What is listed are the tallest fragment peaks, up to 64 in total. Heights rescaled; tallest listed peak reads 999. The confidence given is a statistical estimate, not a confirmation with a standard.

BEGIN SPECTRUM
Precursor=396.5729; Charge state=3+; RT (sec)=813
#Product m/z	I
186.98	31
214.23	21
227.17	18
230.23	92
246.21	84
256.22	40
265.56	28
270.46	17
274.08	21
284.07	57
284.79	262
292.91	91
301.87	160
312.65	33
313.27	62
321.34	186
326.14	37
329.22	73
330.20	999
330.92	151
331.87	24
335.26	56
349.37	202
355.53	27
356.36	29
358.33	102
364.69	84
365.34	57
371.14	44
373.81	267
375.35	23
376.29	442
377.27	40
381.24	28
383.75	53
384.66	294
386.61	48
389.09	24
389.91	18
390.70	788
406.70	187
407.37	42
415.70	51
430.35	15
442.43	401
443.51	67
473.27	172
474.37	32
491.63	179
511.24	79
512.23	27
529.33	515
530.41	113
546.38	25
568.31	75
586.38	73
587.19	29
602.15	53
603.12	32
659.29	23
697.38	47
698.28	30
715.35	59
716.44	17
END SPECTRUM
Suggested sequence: [TMT6plex]-VLSGE[Dehydrated]DK[TMT6plex]
P(correct): 70%
Competing matches: [TMT6plex]-VLSGED[Dehydrated]K[TMT6plex] (10%); [TMT6plex]-VLS[Dehydrated]GEDK[TMT6plex] (5%)
Same sequence; the site is what is uncertain.
What each peak is (best match): y2²⁺ = 246.21, b4-H2O²⁺ = 284.79, y3²⁺ = 301.87, y4-H2O²⁺ = 321.34, b1 = 329.22, y4²⁺ = 330.20, b5²⁺ = 349.37, y1-H2O = 358.33, y5-H2O²⁺ = 364.69, y5²⁺ = 373.81, y1 = 376.29, y1+i = 377.27, precursor-H2O³⁺ = 390.70, b6²⁺ = 406.70, b2 = 442.43, b2+i = 443.51, y2-H2O = 473.27, b3 = 529.33, b3+i = 530.41, b4 = 586.38, b4+i = 587.19, y4 = 659.29, b5 = 697.38

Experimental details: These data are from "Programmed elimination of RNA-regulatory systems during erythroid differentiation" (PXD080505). Organisms in this study: Homo sapiens and Mus musculus. Conditions of this sample: material: sorted blood reticulocytes; method: TMT multiplexed, SPS-MS3 with FAIMS; fraction: BPRP fraction 04. The proteins were cleaved with trypsin. Fragmentation | CID. Low-resolution MS/MS; allow 0.5 m/z on fragment masses.